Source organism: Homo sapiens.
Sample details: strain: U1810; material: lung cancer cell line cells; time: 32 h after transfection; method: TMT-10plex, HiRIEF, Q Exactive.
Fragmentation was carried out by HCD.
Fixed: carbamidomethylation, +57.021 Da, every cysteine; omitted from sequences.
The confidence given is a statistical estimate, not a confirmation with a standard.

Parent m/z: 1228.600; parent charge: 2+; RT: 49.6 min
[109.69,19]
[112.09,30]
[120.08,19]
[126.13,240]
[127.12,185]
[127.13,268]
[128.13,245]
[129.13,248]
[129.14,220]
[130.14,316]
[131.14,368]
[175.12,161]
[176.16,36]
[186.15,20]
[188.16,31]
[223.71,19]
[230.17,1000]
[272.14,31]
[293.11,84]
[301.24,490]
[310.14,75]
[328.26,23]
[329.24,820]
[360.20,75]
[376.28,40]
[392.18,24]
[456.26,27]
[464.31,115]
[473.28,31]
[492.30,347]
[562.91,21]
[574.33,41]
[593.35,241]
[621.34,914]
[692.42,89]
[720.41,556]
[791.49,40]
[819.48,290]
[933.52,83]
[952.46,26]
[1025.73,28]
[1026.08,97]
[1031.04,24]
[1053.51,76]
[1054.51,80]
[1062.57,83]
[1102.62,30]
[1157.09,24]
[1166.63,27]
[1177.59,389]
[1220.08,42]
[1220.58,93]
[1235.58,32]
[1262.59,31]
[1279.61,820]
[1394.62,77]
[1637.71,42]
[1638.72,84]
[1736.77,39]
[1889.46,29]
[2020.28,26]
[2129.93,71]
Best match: TKVYEVVNEDPETAFCTLANR
Match confidence: high, 90%
Modified residues: only the fixed ones
Molecular formula: C106H166N28O37S
Theoretical neutral mass: 2455.1689 Da
Explained intensity: 23%
Cleavages seen: 11 of 20
Precursor neutral mass: 2455.185 Da
Peak annotations: 1279.61 = y11+, 1177.59 = b10+, 175.12 = y1+, 1220.58 = parent-NH3++ M+1, 933.52 = b8+, 1062.57 = b9+, 1054.51 = y9+ M+1, 1394.62 = y12+, 1053.51 = y9+, 360.20 = y3+, 1220.08 = parent-NH3++, 1637.71 = y14+, 574.33 = y5+, 1736.77 = y15+, 473.28 = y4+, 1262.59 = y11-NH3+, 272.14 = y2-NH3+, 112.09 = R-NH3 immonium, 456.26 = y4-NH3+, 952.46 = y8+, 392.18 = internal VYE, 120.08 = F immonium